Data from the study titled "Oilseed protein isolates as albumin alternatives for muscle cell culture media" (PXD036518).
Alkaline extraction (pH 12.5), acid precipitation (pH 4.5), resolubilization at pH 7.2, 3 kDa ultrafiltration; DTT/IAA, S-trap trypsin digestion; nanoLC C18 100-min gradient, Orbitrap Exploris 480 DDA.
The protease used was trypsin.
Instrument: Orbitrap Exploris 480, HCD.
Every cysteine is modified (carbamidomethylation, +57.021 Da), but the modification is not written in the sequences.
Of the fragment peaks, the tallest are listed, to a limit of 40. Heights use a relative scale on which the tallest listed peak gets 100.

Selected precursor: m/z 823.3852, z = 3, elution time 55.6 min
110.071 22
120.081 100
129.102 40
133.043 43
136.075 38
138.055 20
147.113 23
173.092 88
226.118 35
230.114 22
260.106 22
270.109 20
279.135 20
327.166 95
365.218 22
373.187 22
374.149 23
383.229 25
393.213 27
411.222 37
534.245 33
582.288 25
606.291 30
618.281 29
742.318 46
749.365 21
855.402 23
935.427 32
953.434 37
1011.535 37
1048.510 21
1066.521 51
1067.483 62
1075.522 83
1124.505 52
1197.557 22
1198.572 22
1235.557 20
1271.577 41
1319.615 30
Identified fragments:
147.113: y1
582.288: y5
742.318: y6
855.402: y7
1067.483: y9
534.245: y9²⁺
1124.505: y10
1271.577: y11
606.291: b6
953.434: b9
1066.521: b10
1197.557: b11
129.102: y1-H2O
173.092: y3-NH3²⁺
373.187: b4-NH3
935.427: b9-H2O
1048.510: b10-H2O
270.109: int GPD
120.081: imm F
133.043: imm C(cam)
136.075: imm Y
Candidate: KFGGDTPYSIMFGPDICGYNTK
Chance of being right: 0.90
PTMs: only the fixed ones; Chemical formula: C111H162N26O34S2; Calculated monoisotopic mass: 2467.1188 Da; Precursor error: +6.1 ppm; Matched intensity: 58%; Bond coverage: 10 of 21; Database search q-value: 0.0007; Source protein: small monomeric GTPase (DARMORV10_C09P24090.1, A0A816IQH5); Protein positions: 124-145; Organism: Brassica napus; Residues whose order the peaks leave open: K1-T6, P7-S9, P14-D15, G18-T21